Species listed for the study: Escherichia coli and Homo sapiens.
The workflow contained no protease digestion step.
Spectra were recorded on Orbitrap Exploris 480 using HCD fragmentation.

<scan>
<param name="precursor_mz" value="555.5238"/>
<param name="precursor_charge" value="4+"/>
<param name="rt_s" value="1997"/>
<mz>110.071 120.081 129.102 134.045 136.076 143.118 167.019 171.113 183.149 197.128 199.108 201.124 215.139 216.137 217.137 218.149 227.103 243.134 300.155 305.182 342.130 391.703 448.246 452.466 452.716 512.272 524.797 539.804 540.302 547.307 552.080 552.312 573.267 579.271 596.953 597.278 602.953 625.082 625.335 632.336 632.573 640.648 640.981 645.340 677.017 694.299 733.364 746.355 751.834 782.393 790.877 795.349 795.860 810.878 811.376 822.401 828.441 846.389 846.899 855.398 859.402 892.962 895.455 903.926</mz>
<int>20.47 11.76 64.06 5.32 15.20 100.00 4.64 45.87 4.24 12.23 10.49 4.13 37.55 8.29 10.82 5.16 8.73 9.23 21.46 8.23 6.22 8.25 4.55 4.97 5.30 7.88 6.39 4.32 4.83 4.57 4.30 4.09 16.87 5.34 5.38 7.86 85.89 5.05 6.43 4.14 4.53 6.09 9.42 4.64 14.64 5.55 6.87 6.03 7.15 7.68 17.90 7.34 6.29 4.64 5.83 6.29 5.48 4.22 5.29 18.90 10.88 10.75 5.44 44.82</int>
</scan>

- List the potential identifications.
  1. GLELPEDEEEKKKMEESKA 99%

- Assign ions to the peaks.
  218.15 is y2+, 305.18 is y3+, 822.40 is y7+, 539.80 is y9++, 733.36 is y12++, 790.88 is y13++, 855.40 is y14++, 903.93 is y15++, 602.95 is y15+++, 640.65 is y16+++, 171.11 is b2+, 300.16 is b3+, 201.12 is y2-NH3+, 846.39 is y14-H2O++, 143.12 is a2+, 199.11 is PE-CO internal, 215.14 is LE-CO internal, 227.10 is PE internal, 243.13 is LE internal, 342.13 is PED internal, 540.30 is y9++ 13C, 640.98 is y16+++ 13C